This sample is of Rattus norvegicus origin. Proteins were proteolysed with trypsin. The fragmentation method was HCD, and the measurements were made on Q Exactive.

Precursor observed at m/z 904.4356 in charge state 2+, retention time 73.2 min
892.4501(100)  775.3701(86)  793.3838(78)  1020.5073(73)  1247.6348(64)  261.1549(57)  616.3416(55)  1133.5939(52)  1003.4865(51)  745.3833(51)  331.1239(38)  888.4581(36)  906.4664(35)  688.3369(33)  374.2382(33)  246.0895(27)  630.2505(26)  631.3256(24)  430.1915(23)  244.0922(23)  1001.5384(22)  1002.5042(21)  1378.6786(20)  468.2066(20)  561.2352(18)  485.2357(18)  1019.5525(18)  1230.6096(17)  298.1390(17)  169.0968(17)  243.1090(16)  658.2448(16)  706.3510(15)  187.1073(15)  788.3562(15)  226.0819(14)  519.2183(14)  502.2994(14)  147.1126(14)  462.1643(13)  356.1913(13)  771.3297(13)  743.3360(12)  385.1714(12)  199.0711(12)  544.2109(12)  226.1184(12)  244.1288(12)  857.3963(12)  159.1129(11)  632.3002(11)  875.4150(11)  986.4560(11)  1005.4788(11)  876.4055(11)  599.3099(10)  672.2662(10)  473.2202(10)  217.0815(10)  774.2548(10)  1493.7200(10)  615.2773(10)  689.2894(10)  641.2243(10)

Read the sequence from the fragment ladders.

Neutral mass 1806.857 Da (precursor m/z 904.4356, 2+).

The y-ion series, read from the C-terminus, with a start of 19.018 (water plus a proton):
y1 147.1126: +128.0948 = K
y2 261.1549: +114.0423 = N
y3 374.2382: +113.0833 = L/I
y4 502.2994: +128.0612 = Q
y5 616.3416: +114.0422 = N
y6 745.3833: +129.0417 = E
y7 892.4501: +147.0668 = F
y8 1020.5073: +128.0572 = Q
y9 1133.5939: +113.0866 = L/I
y10 1247.6348: +114.0409 = N
y11 1378.6786: +131.0438 = M
From the end of the y ladder to the whole peptide (MH+): 429.19 = a gap, not read here

With a proton (1.007) as the starting point, the b ladder from the N-terminus reads:
b2 187.1073: +186.1000 = a gap (could be S + V, in either order)
b4 430.1915: +243.0842 = a gap (could be D + Q, or E + N, or G + W, in either order)
b5 561.2352: +131.0437 = M
b7 788.3562: +227.1210 = a gap (could be A + R, or L/I + N, or Q + V, in either order)

That gives [186.1000 Da][243.0842 Da]MNLQFENQLNK; these steps do not settle the rest. Each L may be isoleucine.

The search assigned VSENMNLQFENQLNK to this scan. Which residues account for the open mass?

186.1000: VS, 186.100 by calculation
243.0842: EN, 243.086 by calculation
The whole peptide comes to 1806.857 Da, against 1806.857 measured.

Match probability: 0.99
Explained peaks: 892.4501 y7, 1020.5073 y8, 1247.6348 y10, 261.1549 y2, 616.3416 y5, 1133.5939 y9, 1003.4865 y8-NH3, 745.3833 y6, 331.1239 int(SEN), 374.2382 y3, 246.0895 int(NM), 430.1915 b4, 244.0922 int(EN), 1002.5042 y8-H2O, 1378.6786 y11, 561.2352 b5, 485.2357 int(ENQL), 1230.6096 y10-NH3, 298.1390 b3-H2O, 169.0968 b2-H2O, 243.1090 int(NQ), 658.2448 b6-NH3, 187.1073 b2, 788.3562 b7, 226.0819 int(EN-H2O), 519.2183 int(QFEN), 502.2994 y4, 147.1126 y1, 462.1643 int(SENM), 356.1913 int(NLQ), 771.3297 b7-NH3, 199.0711 int(SE-H2O), 544.2109 b5-NH3, 244.1288 y2-NH3, 159.1129 a2, 875.4150 y7-NH3, 599.3099 y5-NH3, 473.2202 int(NMNL), 217.0815 int(SE)